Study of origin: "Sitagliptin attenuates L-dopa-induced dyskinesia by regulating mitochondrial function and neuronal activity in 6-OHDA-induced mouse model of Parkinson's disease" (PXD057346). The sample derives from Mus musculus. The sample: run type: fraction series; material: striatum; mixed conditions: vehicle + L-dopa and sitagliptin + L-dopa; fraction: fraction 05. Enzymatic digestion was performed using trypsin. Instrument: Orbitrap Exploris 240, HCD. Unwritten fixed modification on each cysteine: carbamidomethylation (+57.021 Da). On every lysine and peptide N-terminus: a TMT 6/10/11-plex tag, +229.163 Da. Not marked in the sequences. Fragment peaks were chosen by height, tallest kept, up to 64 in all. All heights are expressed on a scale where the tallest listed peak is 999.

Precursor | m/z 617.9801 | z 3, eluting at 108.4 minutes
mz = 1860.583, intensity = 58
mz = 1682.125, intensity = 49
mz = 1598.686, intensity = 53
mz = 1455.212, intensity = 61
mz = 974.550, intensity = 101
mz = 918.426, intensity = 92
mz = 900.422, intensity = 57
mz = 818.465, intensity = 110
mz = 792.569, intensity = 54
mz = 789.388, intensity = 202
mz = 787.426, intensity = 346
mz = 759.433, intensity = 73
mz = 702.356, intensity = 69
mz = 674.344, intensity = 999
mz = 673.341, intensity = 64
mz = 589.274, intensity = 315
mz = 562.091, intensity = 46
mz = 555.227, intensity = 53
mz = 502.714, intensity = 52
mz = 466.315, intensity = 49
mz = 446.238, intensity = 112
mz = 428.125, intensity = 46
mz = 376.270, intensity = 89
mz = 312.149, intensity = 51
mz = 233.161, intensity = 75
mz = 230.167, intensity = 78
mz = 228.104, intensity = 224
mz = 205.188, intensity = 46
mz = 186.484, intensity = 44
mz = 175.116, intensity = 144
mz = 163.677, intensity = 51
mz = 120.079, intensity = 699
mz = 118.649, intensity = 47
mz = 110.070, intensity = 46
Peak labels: imm(F) (120.079); y1 (175.116); whole tag (230.167); b2 (446.238); y4 (589.274); b4 (674.344); y5 (702.356); a5 (759.433); b5 (787.426); y6 (789.388); y7-H2O (900.422); y7 (918.426)
Candidates: {"ESLDLFESIWNNR": "99%"}
PTMs: only the fixed ones
Formula: C80[13C]4H127N20[15N]O26
Calculated mass: 1850.9366 Da
Precursor mass error: -9.8 ppm
Matched intensity: 68%
Bonds covered: 8 of 12
Protein match: Guanine nucleotide-binding protein G(olf) subunit alpha (Gnal, Q8CGK7)
Neutral mass: 1850.918 Da